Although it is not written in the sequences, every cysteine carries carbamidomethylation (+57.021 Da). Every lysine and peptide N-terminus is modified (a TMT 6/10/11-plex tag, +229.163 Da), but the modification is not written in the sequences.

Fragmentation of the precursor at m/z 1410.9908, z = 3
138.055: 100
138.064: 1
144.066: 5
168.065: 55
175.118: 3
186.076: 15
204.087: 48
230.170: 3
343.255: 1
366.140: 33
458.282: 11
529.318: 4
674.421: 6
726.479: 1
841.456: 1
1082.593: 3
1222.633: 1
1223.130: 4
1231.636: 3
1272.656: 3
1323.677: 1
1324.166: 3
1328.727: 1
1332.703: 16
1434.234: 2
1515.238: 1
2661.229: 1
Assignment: LDAPTNLQFVNETDSTVLVR carrying about 1769 Da of N-glycan of unsettled composition, taking the precursor as the M+1 isotope peak - fairly high, 90%
Observed mass: 4229.951 Da
Fragment matches:
138.055: 100 oxonium HexNAc fragment
138.064: 1 none
144.066: 5 oxonium HexNAc fragment
168.065: 55 oxonium HexNAc-2H2O
175.118: 3 y1
186.076: 15 oxonium HexNAc-H2O
204.087: 48 oxonium HexNAc
230.170: 3 cleaved tag
343.255: 1 b1
366.140: 33 oxonium HexHexNAc
458.282: 11 b2
529.318: 4 b3
674.421: 6 y6
726.479: 1 none
841.456: 1 b6
1082.593: 3 b8
1222.633: 1 none
1223.130: 4 none
1231.636: 3 none
1272.656: 3 none
1323.677: 1 none
1324.166: 3 none
1328.727: 1 b10
1332.703: 16 Y1++
1434.234: 2 Y2++
1515.238: 1 Y3++
2661.229: 1 none

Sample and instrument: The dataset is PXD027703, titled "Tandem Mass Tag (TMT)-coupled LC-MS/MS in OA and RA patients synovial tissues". Material from Homo sapiens was analysed. Sample conditions: run type: fraction series; material: synovial tissue; mixed groups: rheumatoid arthritis pools and osteoarthritis pools; extract: high pH reversed-phase peptide fraction. The protease here was trypsin. These are HCD spectra acquired on Q Exactive.